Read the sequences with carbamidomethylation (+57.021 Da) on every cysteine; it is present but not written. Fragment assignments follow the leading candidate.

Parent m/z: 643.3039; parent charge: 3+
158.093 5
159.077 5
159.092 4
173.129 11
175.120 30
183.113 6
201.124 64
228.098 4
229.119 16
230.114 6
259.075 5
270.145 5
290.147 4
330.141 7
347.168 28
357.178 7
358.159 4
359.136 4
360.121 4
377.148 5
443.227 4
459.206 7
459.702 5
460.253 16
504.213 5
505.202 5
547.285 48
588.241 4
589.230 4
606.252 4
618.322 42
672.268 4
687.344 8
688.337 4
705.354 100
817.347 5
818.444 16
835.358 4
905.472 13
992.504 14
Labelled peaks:
  175.120 y1 +R
  290.147 y2 +D
  347.168 y3 +G
  460.253 y4 +L
  547.285 y5 +S
  618.322 y6 +A
  705.354 y7 +S
  818.444 y8 +L
  905.472 y9 +S
  992.504 y10 +S
  229.119 b2 +DI
  358.159 b3 +Q(deam)
  505.202 b4 +M(ox)
  606.252 b5 +T
  835.358 b7 +QT
  158.093 y1-17
  330.141 y3-17
  443.227 y4-17
  687.344 y7-18
  588.241 b5-18
  817.347 b7-18
  201.124 a2
  159.077 internal SA
  230.114 internal TQ
  377.148 internal M(ox)TQ
Peptide: DIQ(deam)M(ox)TQTTSSLSASLGDR - low, 55%; else DIQM(ox)TQ(deam)TTSSLSASLGDR - very low, 30%; else something unlisted - very low, 15%
Neutral mass: 1926.890 Da

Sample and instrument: Proteins were proteolysed with trypsin. Spectra from Q Exactive HF, fragmentation method HCD.